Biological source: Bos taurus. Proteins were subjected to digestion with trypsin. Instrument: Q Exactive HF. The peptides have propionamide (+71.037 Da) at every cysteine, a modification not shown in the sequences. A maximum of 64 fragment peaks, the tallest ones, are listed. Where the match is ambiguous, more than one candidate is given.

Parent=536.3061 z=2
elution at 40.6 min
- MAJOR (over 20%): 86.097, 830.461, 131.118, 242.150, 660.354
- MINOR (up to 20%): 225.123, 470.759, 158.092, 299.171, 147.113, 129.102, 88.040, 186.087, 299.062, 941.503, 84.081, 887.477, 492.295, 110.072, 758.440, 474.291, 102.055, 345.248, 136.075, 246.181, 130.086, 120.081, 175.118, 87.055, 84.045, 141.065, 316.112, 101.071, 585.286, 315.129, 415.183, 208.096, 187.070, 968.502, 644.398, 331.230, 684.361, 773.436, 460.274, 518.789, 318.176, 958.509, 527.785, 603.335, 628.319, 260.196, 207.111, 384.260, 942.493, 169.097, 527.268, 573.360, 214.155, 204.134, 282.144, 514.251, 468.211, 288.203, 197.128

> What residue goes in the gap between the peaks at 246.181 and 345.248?
Observed 99.067, residue mass 99.068, matched to valine (V).

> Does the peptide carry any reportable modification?
No, nothing to report.

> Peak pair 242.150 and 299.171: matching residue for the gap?
Difference 57.021, in line with glycine (G) (residue mass 57.021).

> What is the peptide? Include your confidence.
LQGIGEEVVK [firm, 99%]

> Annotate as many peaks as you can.
86.10 -> Imm-L/I, 830.46 -> y8, 242.15 -> b2, 660.35 -> y6, 225.12 -> b2-NH3, 470.76 -> y9-H2O(2+), 299.17 -> b3, 147.11 -> y1, 129.10 -> y1-H2O, 84.08 -> Imm-K-NH3, 474.29 -> y4, 102.06 -> Imm-E, 345.25 -> y3, 246.18 -> y2, 130.09 -> y1-NH3, 84.05 -> Imm-E-H2O, 316.11 -> GEE internal, 101.07 -> Imm-Q, 415.18 -> GEEV internal, 187.07 -> GE internal, 773.44 -> y7, 958.51 -> y9, 527.79 -> prec-NH3(2+), 603.34 -> y5, 214.16 -> a2, 282.14 -> b3-NH3
Probably mixed in: NAENAIEALK, charge 2, m/z 536.79; its peaks: 186.09 -> b2, 260.20 -> y2, 315.13 -> b3, 331.23 -> y3, 460.27 -> y4, 573.36 -> y5, 644.40 -> y6, 758.44 -> y7, 887.48 -> y8